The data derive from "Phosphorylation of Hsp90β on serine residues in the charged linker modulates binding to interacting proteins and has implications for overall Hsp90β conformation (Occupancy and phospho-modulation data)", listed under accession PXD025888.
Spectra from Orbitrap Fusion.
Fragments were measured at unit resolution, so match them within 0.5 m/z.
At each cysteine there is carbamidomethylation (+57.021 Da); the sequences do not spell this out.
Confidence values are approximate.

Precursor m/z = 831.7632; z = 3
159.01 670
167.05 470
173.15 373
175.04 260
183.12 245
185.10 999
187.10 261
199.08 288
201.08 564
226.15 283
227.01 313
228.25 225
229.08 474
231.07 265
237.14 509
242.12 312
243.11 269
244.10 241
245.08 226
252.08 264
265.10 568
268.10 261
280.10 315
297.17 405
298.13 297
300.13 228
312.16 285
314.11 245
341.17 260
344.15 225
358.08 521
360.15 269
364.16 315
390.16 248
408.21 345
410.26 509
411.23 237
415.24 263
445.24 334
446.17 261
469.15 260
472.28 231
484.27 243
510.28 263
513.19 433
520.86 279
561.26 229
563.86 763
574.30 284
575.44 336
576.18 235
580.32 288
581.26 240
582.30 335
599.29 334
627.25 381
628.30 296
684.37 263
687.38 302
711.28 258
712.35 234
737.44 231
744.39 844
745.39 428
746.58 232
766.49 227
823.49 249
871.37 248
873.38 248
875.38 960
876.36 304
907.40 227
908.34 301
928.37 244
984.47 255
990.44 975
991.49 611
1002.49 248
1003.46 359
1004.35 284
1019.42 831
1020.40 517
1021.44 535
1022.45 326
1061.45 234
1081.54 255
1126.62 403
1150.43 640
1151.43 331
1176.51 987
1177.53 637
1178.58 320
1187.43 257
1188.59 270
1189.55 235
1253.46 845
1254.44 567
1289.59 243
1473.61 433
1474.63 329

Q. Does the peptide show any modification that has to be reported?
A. The answer is yes: a heavy SILAC label on R21.

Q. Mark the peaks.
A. 159.01 Imm-W; 167.05 y1-H2O; 185.10 y1; 237.14 a2; 265.10 b2; 314.11 y2-H2O; 344.15 y5^2; 364.16 b3; 445.24 y3; 574.30 y4; 687.38 y5; 737.44 y12^2; 744.39 y6; 745.39 y6 isotope; 875.38 y7; 876.36 y7 isotope; 907.40 b8; 990.44 y8; 991.49 y8 isotope; 1002.49 b9-H2O; 1003.46 b9-NH3; 1004.35 b9-NH3 isotope; 1081.54 b19^2; 1176.51 y9; 1177.53 y9 isotope; 1289.59 y10; 1473.61 y12; 1474.63 y12 isotope

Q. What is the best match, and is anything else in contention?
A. TYVLQNSTLPSIWDMGLELFR[+10.0083]
Reliability: confident
Other contenders: nothing close

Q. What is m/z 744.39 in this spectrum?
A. What appears at m/z 744.39 is y6, namely the last 6 residues (GLELFR), charge 1+.